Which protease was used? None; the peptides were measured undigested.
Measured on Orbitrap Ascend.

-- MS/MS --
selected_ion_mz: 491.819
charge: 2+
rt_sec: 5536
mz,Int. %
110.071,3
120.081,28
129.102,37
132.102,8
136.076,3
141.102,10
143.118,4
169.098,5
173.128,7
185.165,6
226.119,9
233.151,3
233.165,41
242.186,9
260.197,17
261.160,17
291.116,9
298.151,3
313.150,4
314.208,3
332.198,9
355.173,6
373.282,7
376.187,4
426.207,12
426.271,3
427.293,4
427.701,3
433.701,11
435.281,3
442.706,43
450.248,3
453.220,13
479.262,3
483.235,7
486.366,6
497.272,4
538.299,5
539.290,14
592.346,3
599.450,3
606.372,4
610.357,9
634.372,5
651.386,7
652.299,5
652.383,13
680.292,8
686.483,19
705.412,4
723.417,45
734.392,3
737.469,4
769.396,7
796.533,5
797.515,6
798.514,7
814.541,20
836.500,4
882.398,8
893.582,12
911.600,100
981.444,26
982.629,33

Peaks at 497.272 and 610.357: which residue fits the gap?
Between the peaks lies a gap of 113.085, matching leucine or isoleucine (L/I), for which the residue mass is 113.084.

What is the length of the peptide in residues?
9 residues in total.

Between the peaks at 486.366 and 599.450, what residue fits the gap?
The spacing of 113.084 matches leucine or isoleucine (L/I), whose residue mass is 113.084.

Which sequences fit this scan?
APQSLILKL
Match confidence: very strong

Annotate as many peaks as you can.
132.10 (y1); 141.10 (a2); 169.10 (b2); 242.19 (y2-H2O); 260.20 (y2); 313.15 (internal PQS); 314.21 (internal SLI); 373.28 (y3); 426.27 (b8 2+); 427.29 (internal SLIL); 479.26 (b5-H2O); 486.37 (y4); 497.27 (b5); 592.35 (b6-H2O); 599.45 (y5); 610.36 (b6); 686.48 (y6); 796.53 (y7-H2O); 797.52 (y7-NH3); 814.54 (y7); 893.58 (y8-H2O); 911.60 (y8); 982.63 (precursor)
Probably mixed in: FLALLAGAHA (2+), giving 261.16 (b2); 298.15 (y3); 332.20 (b3); 355.17 (y4); 652.38 (y7); 723.42 (y8); 836.50 (y9)